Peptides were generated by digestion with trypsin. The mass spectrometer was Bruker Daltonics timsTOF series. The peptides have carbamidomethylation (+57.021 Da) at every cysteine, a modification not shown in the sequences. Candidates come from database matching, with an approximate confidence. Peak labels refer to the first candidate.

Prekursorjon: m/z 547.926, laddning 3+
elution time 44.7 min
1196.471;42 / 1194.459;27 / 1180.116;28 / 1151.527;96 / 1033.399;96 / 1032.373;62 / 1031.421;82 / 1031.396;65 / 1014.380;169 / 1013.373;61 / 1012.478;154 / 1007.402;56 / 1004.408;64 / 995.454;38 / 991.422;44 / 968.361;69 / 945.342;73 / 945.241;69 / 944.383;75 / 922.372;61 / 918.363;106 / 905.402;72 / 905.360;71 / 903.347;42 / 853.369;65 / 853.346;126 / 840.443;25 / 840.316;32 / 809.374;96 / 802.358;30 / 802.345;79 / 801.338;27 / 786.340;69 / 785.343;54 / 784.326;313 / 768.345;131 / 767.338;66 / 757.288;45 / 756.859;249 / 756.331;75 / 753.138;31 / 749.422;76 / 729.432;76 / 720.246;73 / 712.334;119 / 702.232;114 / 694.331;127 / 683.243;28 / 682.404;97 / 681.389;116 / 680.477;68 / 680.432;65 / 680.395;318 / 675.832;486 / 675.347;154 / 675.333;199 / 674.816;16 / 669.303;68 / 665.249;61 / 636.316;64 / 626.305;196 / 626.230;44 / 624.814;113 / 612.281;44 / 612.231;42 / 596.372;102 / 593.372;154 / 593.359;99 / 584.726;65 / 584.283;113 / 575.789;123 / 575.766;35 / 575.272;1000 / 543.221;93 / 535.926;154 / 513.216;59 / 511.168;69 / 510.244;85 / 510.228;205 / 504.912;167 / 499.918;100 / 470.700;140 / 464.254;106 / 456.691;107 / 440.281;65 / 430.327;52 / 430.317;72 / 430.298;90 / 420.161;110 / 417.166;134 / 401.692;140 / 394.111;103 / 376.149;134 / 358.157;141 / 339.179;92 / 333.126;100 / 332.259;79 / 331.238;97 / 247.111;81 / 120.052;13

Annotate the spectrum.
331.238 y3; 376.149 b3-H2O; 430.298 y4; 504.912 y13 3+; 575.272 y10 2+; 593.372 y5; 612.281 b5-H2O; 624.814 y11 2+; 669.303 b6-H2O; 675.333 y12 2+; 680.395 y6; 756.859 y13 2+; 784.326 b7-H2O; 802.345 b7; 840.443 y7; 995.454 y9-NH3; 1012.478 y9; 1031.396 b9-H2O; 1194.459 b10-H2O

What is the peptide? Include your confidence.
EYTVHGDCSYVLAK - 99%